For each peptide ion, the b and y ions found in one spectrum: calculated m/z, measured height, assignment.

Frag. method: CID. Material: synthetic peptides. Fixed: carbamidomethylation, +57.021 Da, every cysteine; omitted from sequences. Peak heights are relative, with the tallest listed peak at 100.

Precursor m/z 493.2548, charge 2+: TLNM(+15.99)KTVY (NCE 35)
804.428 = 100 <b(7)+>
771.371 = 64 <y(6)+>
182.081 = 44 <y(1)+>
402.718 = 19 <b(7)++>
215.139 = 18 <b(2)+>
386.189 = 18 <y(6)++>
705.360 = 13 <b(6)+>
442.731 = 12 <y(7)++>
281.150 = 7 <y(2)+>
476.217 = 7 <b(4)+>
657.328 = 5 <y(5)+>
353.184 = 4 <b(6)++>
510.292 = 4 <y(4)+>
604.312 = 4 <b(5)+>
329.182 = 3 <b(3)+>
382.197 = 2 <y(3)+>

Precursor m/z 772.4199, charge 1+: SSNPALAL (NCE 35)
641.325 = 100 <b(7)+>
570.288 = 69 <b(6)+>
484.313 = 39 <y(5)+>
598.356 = 6 <y(6)+>
457.204 = 5 <b(5)+>

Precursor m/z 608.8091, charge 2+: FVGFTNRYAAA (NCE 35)
564.285 = 100 <b(10)++>
970.474 = 73 <y(9)+>
528.767 = 45 <b(9)++>
766.384 = 34 <y(7)+>
1056.526 = 33 <b(9)+>
247.144 = 15 <b(2)+>
822.426 = 12 <b(7)+>
552.282 = 11 <b(5)+>
985.489 = 11 <b(8)+>
485.741 = 10 <y(9)++>
665.337 = 10 <y(6)+>
551.294 = 9 <y(5)+>
913.453 = 8 <y(8)+>
304.166 = 7 <b(3)+>
451.234 = 6 <b(4)+>
535.275 = 6 <y(10)++>
493.248 = 5 <b(8)++>
395.193 = 4 <y(4)+>
666.325 = 4 <b(6)+>
232.129 = 2 <y(3)+>
411.716 = 2 <b(7)++>
383.696 = 1 <y(7)++>
1069.542 = 1 <y(10)+>

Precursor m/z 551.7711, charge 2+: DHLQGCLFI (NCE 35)
486.224 = 100 <b(8)++>
824.372 = 42 <b(7)+>
971.440 = 27 <b(8)+>
279.170 = 17 <y(2)+>
494.236 = 8 <b(4)+>
711.288 = 8 <b(6)+>
412.690 = 7 <b(7)++>
392.254 = 4 <y(3)+>
609.307 = 4 <y(5)+>
366.177 = 1 <b(3)+>
737.365 = 1 <y(6)+>

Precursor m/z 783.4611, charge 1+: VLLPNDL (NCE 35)
458.225 = 100 <y(4)+>
571.309 = 29 <y(5)+>
652.366 = 8 <b(6)+>
361.172 = 1 <y(3)+>
423.297 = 1 <b(4)+>

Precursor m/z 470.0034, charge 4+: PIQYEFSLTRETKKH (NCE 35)
550.315 = 100 <y(9)++>
623.849 = 52 <y(10)++>
416.235 = 31 <y(10)+++>
631.309 = 20 <b(5)+>
574.646 = 14 <b(14)+++>
367.212 = 12 <y(9)+++>
502.266 = 12 <b(4)+>
506.799 = 12 <y(8)++>
450.257 = 10 <y(7)++>
339.203 = 9 <b(3)+>
156.077 = 6 <y(1)+>
682.846 = 6 <b(11)++>
257.161 = 5 <y(4)++>
556.290 = 5 <y(13)+++>
593.984 = 5 <y(14)+++>
459.249 = 4 <y(11)+++>
778.377 = 4 <b(6)+>
211.144 = 3 <b(2)+>
513.314 = 3 <y(4)+>
688.370 = 3 <y(11)++>
338.201 = 2 <y(8)+++>
769.902 = 2 <y(12)++>

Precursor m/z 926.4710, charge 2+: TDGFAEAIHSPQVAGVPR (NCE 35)
1047.569 = 100 <y(10)+>
818.434 = 73 <y(16)++>
910.510 = 67 <y(9)+>
823.478 = 59 <y(8)+>
1029.464 = 39 <b(10)+>
1160.653 = 26 <y(11)+>
942.432 = 21 <b(9)+>
1231.691 = 21 <y(12)+>
692.289 = 11 <b(7)+>
805.373 = 11 <b(8)+>
1580.770 = 11 <b(16)+>
499.299 = 8 <y(5)+>
726.426 = 7 <y(7)+>
1353.643 = 7 <b(13)+>
680.870 = 6 <y(13)++>
716.389 = 6 <y(14)++>
1360.733 = 6 <y(13)+>
428.262 = 5 <y(4)+>
789.923 = 5 <y(15)++>
1424.680 = 5 <b(14)+>
272.172 = 4 <y(2)+>
515.235 = 4 <b(10)++>
598.367 = 4 <y(6)+>
455.759 = 3 <y(9)++>
492.209 = 3 <b(5)+>
524.288 = 3 <y(10)++>
875.947 = 3 <y(17)++>
1254.575 = 3 <b(12)+>
1431.770 = 3 <y(14)+>
421.172 = 2 <b(4)+>
616.349 = 2 <y(12)++>
621.251 = 2 <b(6)+>
741.355 = 2 <b(15)++>
839.415 = 2 <b(17)++>
371.240 = 1 <y(3)+>
563.762 = 1 <b(11)++>
677.325 = 1 <b(13)++>
712.844 = 1 <b(14)++>
790.889 = 1 <b(16)++>
1126.516 = 1 <b(11)+>

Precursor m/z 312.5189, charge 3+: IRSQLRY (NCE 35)
411.733 = 100 <y(6)++>
451.266 = 48 <y(3)+>
333.682 = 38 <y(5)++>
377.738 = 36 <b(6)++>
270.192 = 35 <b(2)+>
338.182 = 32 <y(2)+>
290.166 = 27 <y(4)++>
243.145 = 17 <b(4)++>
182.081 = 14 <y(1)+>
135.600 = 13 <b(2)++>
485.283 = 13 <b(4)+>
226.137 = 5 <y(3)++>
299.687 = 5 <b(5)++>
179.116 = 2 <b(3)++>
357.224 = 2 <b(3)+>

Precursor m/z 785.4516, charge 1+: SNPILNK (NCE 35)
584.377 = 100 <y(5)+>
412.219 = 28 <b(4)+>
374.240 = 27 <y(3)+>
525.303 = 22 <b(5)+>
639.346 = 11 <b(6)+>
261.156 = 9 <y(2)+>
299.135 = 6 <b(3)+>
487.324 = 2 <y(4)+>
698.420 = 2 <y(6)+>

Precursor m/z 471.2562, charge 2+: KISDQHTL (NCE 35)
405.709 = 100 <b(7)++>
444.245 = 94 <b(4)+>
498.267 = 40 <y(4)+>
700.326 = 35 <y(6)+>
813.410 = 29 <y(7)+>
709.363 = 24 <b(6)+>
233.150 = 18 <y(2)+>
355.185 = 13 <b(6)++>
407.209 = 10 <y(7)++>
370.208 = 7 <y(3)+>
242.186 = 6 <b(2)+>
572.304 = 3 <b(5)+>
613.294 = 3 <y(5)+>